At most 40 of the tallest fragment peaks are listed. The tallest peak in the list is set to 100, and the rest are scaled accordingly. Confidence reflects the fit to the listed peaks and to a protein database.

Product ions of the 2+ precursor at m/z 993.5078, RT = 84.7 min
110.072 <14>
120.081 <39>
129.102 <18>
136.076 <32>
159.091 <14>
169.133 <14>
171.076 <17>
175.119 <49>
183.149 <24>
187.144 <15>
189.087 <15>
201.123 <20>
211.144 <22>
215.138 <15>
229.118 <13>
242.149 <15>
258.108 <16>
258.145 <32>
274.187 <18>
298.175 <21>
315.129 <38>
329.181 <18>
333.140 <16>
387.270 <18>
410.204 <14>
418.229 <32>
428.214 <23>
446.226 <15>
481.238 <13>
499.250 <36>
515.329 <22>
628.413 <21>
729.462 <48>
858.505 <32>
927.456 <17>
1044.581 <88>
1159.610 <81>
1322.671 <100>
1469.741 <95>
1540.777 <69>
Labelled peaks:
  175.12 y1 +R
  274.19 y2 +V
  387.27 y3 +L
  515.33 y4 +Q
  628.41 y5 +L
  729.46 y6 +T
  858.51 y7 +E
  1044.58 y8 +W
  1159.61 y9 +D
  1322.67 y10 +Y
  1469.74 y11 +F
  1540.78 y12 +A
  189.09 b2 +TS
  333.14 b4 +SG
  446.23 b5 +L
  171.08 b2-H2O
  258.11 b3-H2O
  315.13 b4-H2O
  428.21 b5-H2O
  499.25 b6-H2O
  418.23 a5
  187.14 TL-CO internal
  215.14 TL internal
  242.15 LQ internal
  258.15 SGL internal
  329.18 SGLA internal
  120.08 F immonium
  136.08 Y immonium
  159.09 W immonium
Peptide candidates: {"TSSGLAFYDWETLQLVR": "probable"}
Elemental formula: C91H136N22O28
Theoretical neutral mass: 1984.9894 Da
Share of listed intensity explained: 84%
Protein's organism: Drosophila melanogaster
Observed mass: 1985.001 Da

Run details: Species: Drosophila melanogaster. For digestion, trypsin was used. Precursors were fragmented using HCD; instrument: Q Exactive.